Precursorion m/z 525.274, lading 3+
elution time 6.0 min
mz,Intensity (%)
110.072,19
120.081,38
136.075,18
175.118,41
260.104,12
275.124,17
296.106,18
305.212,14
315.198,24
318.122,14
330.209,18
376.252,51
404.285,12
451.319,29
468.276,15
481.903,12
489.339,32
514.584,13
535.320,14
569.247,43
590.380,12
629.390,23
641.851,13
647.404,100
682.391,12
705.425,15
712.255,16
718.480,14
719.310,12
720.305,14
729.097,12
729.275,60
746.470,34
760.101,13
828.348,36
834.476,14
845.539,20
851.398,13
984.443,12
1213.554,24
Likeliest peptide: [TMTpro]-AITGVVC[Carbamidomethyl]YAC[Carbamidomethyl]R - 99%
Modifications: a TMTpro tag on the N-terminus, carbamidomethylation on C7 and carbamidomethylation on C10; Calculated monoisotopic mass: 1572.8077 Da; Cleavages seen: 8 of 10; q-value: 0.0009; Protein: Serine/threonine-protein kinase TBK1 (TBK1, Q9UHD2); Protein positions: 417-427; Organism: Homo sapiens
Ions assigned: {"Imm-Y": 136.075, "y1": 175.118, "int VC[Carbamidomethyl]": 260.104, "intact tag": 305.212, "y2-NH3": 318.122, "b1": 376.252, "b2": 489.339, "y4": 569.247, "b3": 590.380, "b4-H2O": 629.390, "b4": 647.404, "y5-NH3": 712.255, "a5": 718.480, "y5": 729.275, "b5": 746.470, "y6": 828.348, "b6": 845.539, "y8": 984.443}

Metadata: Sample species: Homo sapiens. Sample details: run type: fraction series; material: spinal cord tissue; extract: high-pH reversed-phase peptide fraction; fraction: 05. Proteins were digested with trypsin. Tandem mass spectra were obtained on Orbitrap Astral by means of HCD fragmentation.